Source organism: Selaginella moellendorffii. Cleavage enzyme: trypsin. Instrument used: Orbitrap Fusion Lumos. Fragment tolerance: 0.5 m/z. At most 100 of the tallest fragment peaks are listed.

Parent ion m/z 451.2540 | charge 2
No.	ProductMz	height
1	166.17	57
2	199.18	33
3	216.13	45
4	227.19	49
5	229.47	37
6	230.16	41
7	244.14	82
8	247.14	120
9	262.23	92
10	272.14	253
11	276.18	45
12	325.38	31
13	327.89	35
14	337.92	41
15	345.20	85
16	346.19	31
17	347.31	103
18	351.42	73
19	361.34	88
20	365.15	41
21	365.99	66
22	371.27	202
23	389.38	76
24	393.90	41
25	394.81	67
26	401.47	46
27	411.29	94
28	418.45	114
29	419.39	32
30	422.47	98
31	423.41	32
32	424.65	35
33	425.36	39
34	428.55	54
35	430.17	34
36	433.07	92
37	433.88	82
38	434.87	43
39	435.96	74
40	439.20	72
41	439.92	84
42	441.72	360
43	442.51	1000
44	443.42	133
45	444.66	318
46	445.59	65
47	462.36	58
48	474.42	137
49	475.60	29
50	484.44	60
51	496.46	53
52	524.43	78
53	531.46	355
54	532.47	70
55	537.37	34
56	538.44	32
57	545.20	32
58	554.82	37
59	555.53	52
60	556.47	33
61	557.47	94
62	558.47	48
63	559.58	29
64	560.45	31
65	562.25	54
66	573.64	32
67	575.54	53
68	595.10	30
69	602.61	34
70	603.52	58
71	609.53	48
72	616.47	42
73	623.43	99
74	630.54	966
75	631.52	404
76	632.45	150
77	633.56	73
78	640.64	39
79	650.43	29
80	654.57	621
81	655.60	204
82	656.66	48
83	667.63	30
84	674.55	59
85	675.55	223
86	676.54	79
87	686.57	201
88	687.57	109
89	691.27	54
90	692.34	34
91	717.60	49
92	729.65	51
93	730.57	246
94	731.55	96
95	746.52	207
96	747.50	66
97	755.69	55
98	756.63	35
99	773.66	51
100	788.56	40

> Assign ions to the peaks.
y2 +EK at 276.18, y3 +A at 347.31, y4 +A at 418.45, y5 +L at 531.46, y6 +V at 630.54, y7 +V at 729.65, b3 +DGV at 272.14, b4 +V at 371.27, b5 +L at 484.44, b6-H2O at 537.37, parent-H2O++ at 442.51, y4 isotope at 419.39, y5 isotope at 532.47, y6 isotope at 631.52

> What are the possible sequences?
DGVVLAAEK [99%]

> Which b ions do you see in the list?
b3, b4 and b5.